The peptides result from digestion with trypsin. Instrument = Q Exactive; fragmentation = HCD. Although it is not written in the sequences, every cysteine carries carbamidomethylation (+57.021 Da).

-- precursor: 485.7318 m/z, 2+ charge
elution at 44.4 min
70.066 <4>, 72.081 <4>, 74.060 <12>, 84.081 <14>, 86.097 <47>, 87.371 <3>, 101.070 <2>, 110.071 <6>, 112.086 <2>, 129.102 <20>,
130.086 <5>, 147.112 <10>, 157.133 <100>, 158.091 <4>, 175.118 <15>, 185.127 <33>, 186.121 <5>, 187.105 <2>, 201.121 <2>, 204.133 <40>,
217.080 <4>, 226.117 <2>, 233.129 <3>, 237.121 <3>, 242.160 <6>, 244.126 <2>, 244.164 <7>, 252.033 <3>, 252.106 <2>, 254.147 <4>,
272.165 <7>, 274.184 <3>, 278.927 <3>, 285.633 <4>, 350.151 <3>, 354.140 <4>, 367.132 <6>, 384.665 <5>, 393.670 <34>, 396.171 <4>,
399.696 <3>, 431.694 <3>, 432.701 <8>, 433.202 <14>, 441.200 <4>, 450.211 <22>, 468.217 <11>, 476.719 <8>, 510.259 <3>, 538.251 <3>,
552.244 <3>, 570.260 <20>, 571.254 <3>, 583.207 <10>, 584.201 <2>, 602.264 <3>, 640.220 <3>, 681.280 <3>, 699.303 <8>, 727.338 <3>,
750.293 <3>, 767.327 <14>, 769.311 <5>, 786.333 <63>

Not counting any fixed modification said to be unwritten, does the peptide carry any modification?
No modifications to list.

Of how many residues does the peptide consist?
Number of residues: 9.

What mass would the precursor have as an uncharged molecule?
969.449 Da, which is the difference m/z − 1.00728 multiplied by 2.

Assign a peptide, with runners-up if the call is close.
ALSEHNDGK
Match confidence: firm

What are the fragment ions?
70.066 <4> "none", 72.081 <4> "none", 74.060 <12> "none", 84.081 <14> "Imm-K-NH3", 86.097 <47> "Imm-L/I", 87.371 <3> "none", 101.070 <2> "none", 110.071 <6> "Imm-H", 112.086 <2> "none", 129.102 <20> "y1-H2O",
130.086 <5> "y1-NH3", 147.112 <10> "y1", 157.133 <100> "a2", 158.091 <4> "none", 175.118 <15> "none", 185.127 <33> "b2", 186.121 <5> "y2-H2O", 187.105 <2> "y2-NH3", 201.121 <2> "int. LS", 204.133 <40> "y2",
217.080 <4> "int. SE", 226.117 <2> "none", 233.129 <3> "none", 237.121 <3> "none", 242.160 <6> "none", 244.126 <2> "none", 244.164 <7> "a3", 252.033 <3> "none", 252.106 <2> "int. HN", 254.147 <4> "b3-H2O",
272.165 <7> "none", 274.184 <3> "none", 278.927 <3> "none", 285.633 <4> "y5^2+", 350.151 <3> "y6^2+", 354.140 <4> "int. SEH", 367.132 <6> "int. HND", 384.665 <5> "y7-H2O^2+", 393.670 <34> "y7^2+", 396.171 <4> "none",
399.696 <3> "none", 431.694 <3> "none", 432.701 <8> "none", 433.202 <14> "y4", 441.200 <4> "none", 450.211 <22> "y8^2+", 468.217 <11> "none", 476.719 <8> "none", 510.259 <3> "none", 538.251 <3> "none",
552.244 <3> "y5-H2O", 570.260 <20> "y5", 571.254 <3> "none", 583.207 <10> "none", 584.201 <2> "none", 602.264 <3> "none", 640.220 <3> "none", 681.280 <3> "none", 699.303 <8> "y6", 727.338 <3> "none",
750.293 <3> "none", 767.327 <14> "b7", 769.311 <5> "y7-NH3", 786.333 <63> "y7"

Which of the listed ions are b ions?
b2 and b7.

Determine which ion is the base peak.
The ion at m/z 157.133 is a2, corresponding to the first 2 residues (AL), charge 1+, minus CO.

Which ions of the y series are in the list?
y1, y2, y4, y5, y6, y7 and y8.